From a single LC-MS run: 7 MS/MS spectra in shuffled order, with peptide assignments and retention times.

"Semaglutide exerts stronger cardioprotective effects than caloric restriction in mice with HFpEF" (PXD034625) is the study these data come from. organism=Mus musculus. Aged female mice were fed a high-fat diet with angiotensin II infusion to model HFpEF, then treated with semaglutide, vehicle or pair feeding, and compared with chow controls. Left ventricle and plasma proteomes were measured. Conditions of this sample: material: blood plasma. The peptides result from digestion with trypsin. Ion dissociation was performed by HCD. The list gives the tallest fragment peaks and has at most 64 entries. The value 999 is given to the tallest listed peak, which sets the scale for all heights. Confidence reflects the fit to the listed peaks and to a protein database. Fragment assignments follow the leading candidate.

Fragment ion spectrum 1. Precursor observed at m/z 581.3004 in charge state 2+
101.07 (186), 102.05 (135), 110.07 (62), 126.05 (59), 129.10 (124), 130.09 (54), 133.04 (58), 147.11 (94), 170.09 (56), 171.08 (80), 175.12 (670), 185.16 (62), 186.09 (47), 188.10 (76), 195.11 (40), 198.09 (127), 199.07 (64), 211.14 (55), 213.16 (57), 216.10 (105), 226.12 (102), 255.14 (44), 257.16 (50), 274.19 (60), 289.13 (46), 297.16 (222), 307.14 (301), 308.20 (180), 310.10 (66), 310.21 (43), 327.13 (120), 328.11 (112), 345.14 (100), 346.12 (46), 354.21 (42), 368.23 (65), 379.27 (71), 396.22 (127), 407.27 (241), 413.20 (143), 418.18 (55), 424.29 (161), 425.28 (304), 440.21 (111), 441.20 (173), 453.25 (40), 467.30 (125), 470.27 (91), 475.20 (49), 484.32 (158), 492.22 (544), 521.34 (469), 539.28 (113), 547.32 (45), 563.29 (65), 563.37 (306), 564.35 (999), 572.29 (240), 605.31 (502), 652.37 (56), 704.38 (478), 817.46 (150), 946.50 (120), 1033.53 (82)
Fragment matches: y4 = 492.22, y5 = 605.31, y6 = 704.38, y2 = 307.14, parent-H2O++ = 572.29, a1 = 101.07, b4-NH3 = 441.20, y7 = 817.46, Imm-E = 102.05, b2-H2O = 198.09, y1-H2O = 129.10, b3-H2O = 327.13, y8 = 946.50, b5-H2O = 539.28, b3-NH3 = 328.11, b4-H2O = 440.21, b2 = 216.10, b3 = 345.14, y1 = 147.11, y9 = 1033.53, a2 = 188.10, b2-NH3 = 199.07, int(IV-CO) = 185.16, Imm-C(cam) = 133.04, int(IV) = 213.16, b6-H2O = 652.37, y3-NH3 = 418.18, y1-NH3 = 130.09, y4-NH3 = 475.20, int(GQ) = 186.09, int(GQC[Carbamidomethyl]) = 346.12, y2-H2O = 289.13
Top candidate: QSEIVIGQC[Carbamidomethyl]K
Certainty: confident, 99%
Recorded at 19.8 min

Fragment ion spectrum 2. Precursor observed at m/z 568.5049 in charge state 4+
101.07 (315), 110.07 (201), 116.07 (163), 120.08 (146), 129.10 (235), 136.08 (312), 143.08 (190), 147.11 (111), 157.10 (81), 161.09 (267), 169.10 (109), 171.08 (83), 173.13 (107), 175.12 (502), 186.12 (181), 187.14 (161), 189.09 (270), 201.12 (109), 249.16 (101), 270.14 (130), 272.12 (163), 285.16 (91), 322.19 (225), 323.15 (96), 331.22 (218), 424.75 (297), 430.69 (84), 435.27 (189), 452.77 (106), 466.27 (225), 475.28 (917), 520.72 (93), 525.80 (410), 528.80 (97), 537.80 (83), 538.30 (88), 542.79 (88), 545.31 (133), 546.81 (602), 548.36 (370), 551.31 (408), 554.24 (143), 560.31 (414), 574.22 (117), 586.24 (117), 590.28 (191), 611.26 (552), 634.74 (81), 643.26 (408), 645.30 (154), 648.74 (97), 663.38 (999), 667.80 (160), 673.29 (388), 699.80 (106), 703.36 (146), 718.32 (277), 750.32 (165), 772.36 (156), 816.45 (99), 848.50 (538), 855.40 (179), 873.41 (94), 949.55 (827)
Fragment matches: y10-CH4SO++ = 611.26, y1 = 175.12, y10++ = 643.26, b6 = 673.29, Imm-Y = 136.08, y12-CH4SO++ = 718.32, y2 = 331.22, Imm-H = 110.07, b8-H2O = 855.40, y12++ = 750.32, int(DGV) = 272.12, y11-CH4SO++ = 667.80, b7 = 772.36, y5-NH3 = 645.30, y9-CH4SO++ = 554.24, b5 = 574.22, y9++ = 586.24, y11++ = 699.80, y5-NH3++ = 323.15, b8 = 873.41, y8++ = 520.72, y10-NH3++ = 634.74
Top candidate: TYHDGVVTINMM[Oxidation]C[Carbamidomethyl]AESN[Deamidated]RR
Certainty: probable, 90%
Could also be: TYHDGVVTINM[Oxidation]MC[Carbamidomethyl]AESN[Deamidated]RR [unlikely, 10%]
Recorded at 23.0 min

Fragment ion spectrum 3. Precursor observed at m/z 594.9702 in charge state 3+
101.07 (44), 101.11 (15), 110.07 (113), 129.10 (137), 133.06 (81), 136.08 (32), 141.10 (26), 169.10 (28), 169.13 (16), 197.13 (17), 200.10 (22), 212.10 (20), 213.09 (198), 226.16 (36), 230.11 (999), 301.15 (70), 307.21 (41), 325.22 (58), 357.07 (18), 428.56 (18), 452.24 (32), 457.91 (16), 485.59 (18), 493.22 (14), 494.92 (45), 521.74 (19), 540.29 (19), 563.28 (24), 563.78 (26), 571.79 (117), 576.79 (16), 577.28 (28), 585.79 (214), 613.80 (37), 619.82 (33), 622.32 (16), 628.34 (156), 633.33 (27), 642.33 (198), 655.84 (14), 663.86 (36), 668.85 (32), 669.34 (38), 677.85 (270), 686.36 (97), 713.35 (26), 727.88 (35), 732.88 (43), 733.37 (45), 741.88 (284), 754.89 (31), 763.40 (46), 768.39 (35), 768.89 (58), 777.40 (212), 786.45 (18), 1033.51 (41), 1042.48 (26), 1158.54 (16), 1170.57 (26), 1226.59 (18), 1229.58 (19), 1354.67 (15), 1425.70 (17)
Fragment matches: y2 = 230.11, b13++ = 741.88, b12++ = 677.85, b10++ = 585.79, b14++ = 777.40, b11++ = 642.33, y2-NH3 = 213.09, Imm-H = 110.07, y1 = 133.06, y3 = 301.15, b3 = 325.22, b14-NH3++ = 768.89, y7-NH3 = 733.37, Imm-Q = 101.07, b13-H2O++ = 732.88, b3-H2O = 307.21, b9 = 1033.51, b12-NH3++ = 669.34, b2 = 226.16, b14-H2O++ = 768.39, b12-H2O++ = 668.85, int(AP) = 169.10, b10-NH3++ = 577.28, b11-H2O++ = 633.33, int(AP-CO) = 141.10, b10 = 1170.57, int(AQ) = 200.10, y2-H2O = 212.10, b7 = 786.45, int(PV) = 197.13, int(PV-CO) = 169.13, b10-H2O++ = 576.79, a1 = 101.11
Top candidate: KPVKDFASC[Carbamidomethyl]HLAQAPN
Certainty: confident, 99%
Recorded at 15.9 min

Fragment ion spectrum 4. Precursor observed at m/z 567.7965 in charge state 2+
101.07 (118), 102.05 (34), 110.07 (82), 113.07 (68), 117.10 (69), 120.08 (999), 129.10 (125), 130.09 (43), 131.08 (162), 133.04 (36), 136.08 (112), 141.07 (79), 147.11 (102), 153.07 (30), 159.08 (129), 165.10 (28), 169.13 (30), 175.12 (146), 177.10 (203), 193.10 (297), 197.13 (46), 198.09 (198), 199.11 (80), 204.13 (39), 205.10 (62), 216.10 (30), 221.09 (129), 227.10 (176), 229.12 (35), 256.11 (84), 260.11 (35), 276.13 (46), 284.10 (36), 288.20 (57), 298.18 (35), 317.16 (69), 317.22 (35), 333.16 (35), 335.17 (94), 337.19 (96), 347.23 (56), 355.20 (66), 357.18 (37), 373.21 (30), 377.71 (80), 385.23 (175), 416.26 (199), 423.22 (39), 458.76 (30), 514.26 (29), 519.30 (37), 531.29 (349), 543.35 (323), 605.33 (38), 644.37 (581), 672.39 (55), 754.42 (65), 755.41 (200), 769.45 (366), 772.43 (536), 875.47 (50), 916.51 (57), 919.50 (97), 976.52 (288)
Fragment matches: Imm-F = 120.08, y5 = 644.37, y6 = 772.43, y4 = 531.29, y8 = 976.52, int(GF-CO) = 177.10, y6-NH3 = 755.41, y3 = 416.26, b3-H2O = 198.09, a2 = 131.08, y1 = 175.12, b2 = 159.08, Imm-Q = 101.07, y7 = 919.50, b2-H2O = 141.07, int(GF) = 205.10, y2 = 288.20, int(FQ) = 276.13, int(QLN[Deamidated]) = 357.18, int(LN[Deamidated]) = 229.12, int(GFQ) = 333.16, b3 = 216.10, y4-NH3 = 514.26
Top candidate: GTGFQLN[Deamidated]QLR
Certainty: confident, 98%
Recorded at 35.7 min

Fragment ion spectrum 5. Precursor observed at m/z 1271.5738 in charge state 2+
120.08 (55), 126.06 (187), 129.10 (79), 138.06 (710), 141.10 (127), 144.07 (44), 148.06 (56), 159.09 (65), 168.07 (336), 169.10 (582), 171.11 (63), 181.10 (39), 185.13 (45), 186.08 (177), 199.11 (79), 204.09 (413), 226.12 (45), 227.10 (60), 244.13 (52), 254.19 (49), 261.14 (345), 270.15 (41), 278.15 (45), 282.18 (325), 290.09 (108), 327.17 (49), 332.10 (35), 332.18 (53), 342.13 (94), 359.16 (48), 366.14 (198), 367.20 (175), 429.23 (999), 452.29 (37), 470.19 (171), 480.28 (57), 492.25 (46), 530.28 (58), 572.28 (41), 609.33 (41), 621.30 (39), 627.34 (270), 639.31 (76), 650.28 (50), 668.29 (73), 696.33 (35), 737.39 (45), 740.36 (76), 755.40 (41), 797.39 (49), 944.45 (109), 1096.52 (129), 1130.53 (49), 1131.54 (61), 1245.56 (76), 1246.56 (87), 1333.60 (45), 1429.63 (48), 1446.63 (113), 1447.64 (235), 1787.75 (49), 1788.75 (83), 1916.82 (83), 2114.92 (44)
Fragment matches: y4 = 429.23, y2 = 261.14, int(PAI) = 282.18, y6 = 627.34, int(PTPA) = 367.20, int(PEDQ) = 470.19, y10 = 1096.52, b12 = 1446.63, b8 = 944.45, int(PED) = 342.13, b10 isotope = 1246.56, b15 isotope = 1788.75, b6 = 740.36, b10 = 1245.56, b5 = 639.31, int(PEDQPT) = 668.29, Imm-W = 159.09, b9 isotope = 1131.54, y5 = 530.28, int(PTPAI) = 480.28, y1 = 148.06, Imm-F = 120.08, y3 = 332.18, int(QPT) = 327.17, b9 = 1130.53, b15 = 1787.75, b7 = 797.39, b4 = 492.25, y7-H2O = 737.39, y6-H2O = 609.33, y7 = 755.40, int(TPA) = 270.15, b5-H2O = 621.30
Top candidate: FTDKFTGFWDSNPEDQPTPAIE
Certainty: confident, 99%
Recorded at 55.9 min

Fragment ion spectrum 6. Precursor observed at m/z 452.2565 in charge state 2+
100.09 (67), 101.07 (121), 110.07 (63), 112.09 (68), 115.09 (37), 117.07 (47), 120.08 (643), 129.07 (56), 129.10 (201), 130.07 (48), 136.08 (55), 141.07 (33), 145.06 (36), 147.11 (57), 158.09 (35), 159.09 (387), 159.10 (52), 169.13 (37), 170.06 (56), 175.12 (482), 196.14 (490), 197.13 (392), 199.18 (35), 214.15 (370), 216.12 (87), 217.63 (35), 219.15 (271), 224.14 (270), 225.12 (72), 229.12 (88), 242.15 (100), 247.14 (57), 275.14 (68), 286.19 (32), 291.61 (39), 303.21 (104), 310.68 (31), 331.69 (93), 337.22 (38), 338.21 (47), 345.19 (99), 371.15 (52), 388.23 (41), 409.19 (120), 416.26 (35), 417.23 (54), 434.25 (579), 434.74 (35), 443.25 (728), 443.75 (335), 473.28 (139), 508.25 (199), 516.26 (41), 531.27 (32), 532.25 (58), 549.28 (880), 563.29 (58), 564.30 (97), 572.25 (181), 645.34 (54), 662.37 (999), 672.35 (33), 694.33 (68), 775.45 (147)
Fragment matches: y5 = 662.37, y4 = 549.28, parent-H2O++ = 443.25, y3 = 434.25, y1 = 175.12, a2 = 214.15, parent-NH3++ = 443.75, b2-H2O = 224.14, y6 = 775.45, a1 = 101.07, y2 = 303.21, b2 = 242.15, y5++ = 331.69, int(ID) = 229.12, b2-NH3 = 225.12, Imm-R-NH3 = 112.09, y4++ = 275.14, y4-NH3 = 532.25, y3-NH3 = 417.23, y5-NH3 = 645.34, b3-NH3 = 338.21, y6++ = 388.23, b3-H2O = 337.22, y1-NH3 = 158.09, y2-NH3 = 286.19, y4-H2O = 531.27
Top candidate: QLIDMKR
Certainty: confident, 99%
Recorded at 16.5 min

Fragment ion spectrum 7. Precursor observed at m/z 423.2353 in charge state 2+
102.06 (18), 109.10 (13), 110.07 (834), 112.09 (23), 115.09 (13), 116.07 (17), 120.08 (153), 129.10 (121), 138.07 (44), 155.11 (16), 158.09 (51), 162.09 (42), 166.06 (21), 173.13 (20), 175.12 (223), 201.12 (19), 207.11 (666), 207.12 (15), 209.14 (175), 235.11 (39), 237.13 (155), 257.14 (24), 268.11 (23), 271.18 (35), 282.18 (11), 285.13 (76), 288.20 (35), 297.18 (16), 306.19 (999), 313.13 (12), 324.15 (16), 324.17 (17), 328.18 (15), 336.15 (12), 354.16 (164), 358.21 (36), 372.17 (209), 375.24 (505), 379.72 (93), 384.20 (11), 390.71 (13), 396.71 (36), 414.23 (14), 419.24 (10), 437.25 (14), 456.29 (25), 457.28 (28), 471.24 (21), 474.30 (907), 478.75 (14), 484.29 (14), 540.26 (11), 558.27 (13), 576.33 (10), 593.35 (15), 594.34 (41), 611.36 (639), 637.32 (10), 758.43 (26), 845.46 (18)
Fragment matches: y5++ = 306.19, y4 = 474.30, Imm-H = 110.07, a2 = 207.11, y5 = 611.36, y3 = 375.24, y1 = 175.12, b3 = 372.17, int(HV-CO) = 209.14, b3-H2O = 354.16, int(HV) = 237.13, Imm-F = 120.08, y6++ = 379.72, int(FH) = 285.13, y1-NH3 = 158.09, y5-NH3 = 594.34, b2 = 235.11, y3-NH3 = 358.21, y2-NH3 = 271.18, y2 = 288.20, y4-NH3 = 457.28, y6 = 758.43, y4-H2O = 456.29, int(FH-CO) = 257.14, Imm-R-NH3 = 112.09, b4 = 471.24, int(SL-CO) = 173.13, int(SL) = 201.12, parent = 845.46, int(HVS) = 324.17, y5-H2O++ = 297.18, y5-H2O = 593.35, parent-H2O++ = 414.23, int(HVSL) = 437.25, b5 = 558.27, b5-H2O = 540.26, int(FHV) = 384.20
Top candidate: SFHVSLR
Certainty: confident, 99%
Recorded at 15.7 min